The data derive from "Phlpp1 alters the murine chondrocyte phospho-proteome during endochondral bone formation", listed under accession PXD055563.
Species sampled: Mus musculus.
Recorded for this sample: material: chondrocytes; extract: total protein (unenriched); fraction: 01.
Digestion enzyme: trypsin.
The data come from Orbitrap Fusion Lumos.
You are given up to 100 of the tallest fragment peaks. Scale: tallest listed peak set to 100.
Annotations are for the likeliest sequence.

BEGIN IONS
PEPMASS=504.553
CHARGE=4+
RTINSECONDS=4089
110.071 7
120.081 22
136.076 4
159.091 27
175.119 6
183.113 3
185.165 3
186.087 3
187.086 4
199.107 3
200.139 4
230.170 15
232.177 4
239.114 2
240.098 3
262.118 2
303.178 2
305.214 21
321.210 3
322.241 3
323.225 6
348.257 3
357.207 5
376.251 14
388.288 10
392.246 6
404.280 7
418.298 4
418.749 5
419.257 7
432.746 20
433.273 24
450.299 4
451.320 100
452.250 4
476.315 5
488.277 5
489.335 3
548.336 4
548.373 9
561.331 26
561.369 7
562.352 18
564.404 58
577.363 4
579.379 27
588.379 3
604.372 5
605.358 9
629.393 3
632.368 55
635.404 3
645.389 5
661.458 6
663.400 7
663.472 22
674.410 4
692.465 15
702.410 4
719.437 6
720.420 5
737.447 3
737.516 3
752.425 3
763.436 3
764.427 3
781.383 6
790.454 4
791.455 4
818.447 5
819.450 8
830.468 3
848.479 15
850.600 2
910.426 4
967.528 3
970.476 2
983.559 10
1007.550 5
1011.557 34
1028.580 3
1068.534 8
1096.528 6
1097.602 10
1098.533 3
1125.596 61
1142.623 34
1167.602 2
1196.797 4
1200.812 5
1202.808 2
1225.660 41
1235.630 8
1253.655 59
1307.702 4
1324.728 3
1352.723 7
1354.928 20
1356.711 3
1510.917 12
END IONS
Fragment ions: [(120.08, "imm F"), (305.21, "whole tag"), (432.75, "b(5)++"), (451.32, "y(1)+"), (564.40, "y(2)+"), (663.47, "y(3)+"), (763.44, "b(4)+"), (983.56, "a(6)+"), (1011.56, "b(6)+"), (1097.60, "a(7)+"), (1125.60, "b(7)+"), (1225.66, "a(8)+"), (1253.66, "b(8)+"), (1324.73, "a(9)+"), (1352.72, "b(9)+")]
Peptide: (tmtpro)-RTNSTFNQVVLK(tmtpro)
Estimated confidence: 99%
Not ruled out: -
Modifications: a TMTpro tag on the N-terminus and a TMTpro tag on K12 | Chemical formula: C77[13C]14H153N21[15N]4O25 | Theoretical neutral mass: 2014.1821 Da | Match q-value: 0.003 | Species: Mus musculus | Residues the ladder does not order: R1-S4